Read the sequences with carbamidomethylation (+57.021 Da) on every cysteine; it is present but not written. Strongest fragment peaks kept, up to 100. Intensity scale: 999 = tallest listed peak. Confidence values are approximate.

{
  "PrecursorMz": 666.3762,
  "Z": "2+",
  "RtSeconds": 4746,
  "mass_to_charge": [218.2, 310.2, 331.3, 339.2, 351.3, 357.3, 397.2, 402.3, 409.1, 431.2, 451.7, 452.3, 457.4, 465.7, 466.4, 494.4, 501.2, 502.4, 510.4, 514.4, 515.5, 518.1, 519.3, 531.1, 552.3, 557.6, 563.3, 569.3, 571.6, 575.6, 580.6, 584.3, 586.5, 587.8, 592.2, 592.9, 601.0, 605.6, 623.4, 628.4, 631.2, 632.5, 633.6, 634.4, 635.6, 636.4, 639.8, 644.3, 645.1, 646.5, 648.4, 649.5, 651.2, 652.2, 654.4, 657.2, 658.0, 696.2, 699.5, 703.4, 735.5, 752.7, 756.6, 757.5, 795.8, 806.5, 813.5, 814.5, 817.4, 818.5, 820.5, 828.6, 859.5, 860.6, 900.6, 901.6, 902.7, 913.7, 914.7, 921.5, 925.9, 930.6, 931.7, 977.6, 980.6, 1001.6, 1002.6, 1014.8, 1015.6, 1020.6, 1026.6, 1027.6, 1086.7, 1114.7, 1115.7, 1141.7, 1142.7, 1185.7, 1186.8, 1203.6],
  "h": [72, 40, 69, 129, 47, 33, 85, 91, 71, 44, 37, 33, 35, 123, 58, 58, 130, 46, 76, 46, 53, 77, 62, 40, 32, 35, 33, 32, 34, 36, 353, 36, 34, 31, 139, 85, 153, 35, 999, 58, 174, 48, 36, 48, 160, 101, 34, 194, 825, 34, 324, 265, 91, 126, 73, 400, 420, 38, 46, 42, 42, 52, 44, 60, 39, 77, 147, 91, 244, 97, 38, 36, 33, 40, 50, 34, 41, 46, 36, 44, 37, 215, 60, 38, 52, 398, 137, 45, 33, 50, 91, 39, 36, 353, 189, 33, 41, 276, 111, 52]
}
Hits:
* [Carbamyl]-EVFRNQIALAK (favoured, 75%)
* another sequence or form (outside chance, 25%)
Assigned peaks: 218.2 -> y2, 331.3 -> y3, 402.3 -> y4, 515.5 -> y5, 580.6 -> y10^2, 657.2 -> prec-H2O^2, 757.5 -> y7, 817.4 -> b6, 818.5 -> b6 M+1, 913.7 -> y8, 930.6 -> b7, 931.7 -> b7 M+1, 1001.6 -> b8, 1002.6 -> b8 M+1, 1086.7 -> a9, 1114.7 -> b9, 1115.7 -> b9 M+1, 1141.7 -> y10-H2O, 1142.7 -> y10-NH3, 1185.7 -> b10, 1186.8 -> b10 M+1

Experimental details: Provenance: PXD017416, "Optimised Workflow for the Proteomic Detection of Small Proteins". The sample comes from Bacillus subtilis subsp. subtilis str. 168. Experimental condition: strain: 168 trp+; material: cells; extract: Lys-C digest; method: LTQ Orbitrap Elite, CID. Tandem mass spectra were obtained by CID. The fragment scans are low resolution (about ±0.5 m/z).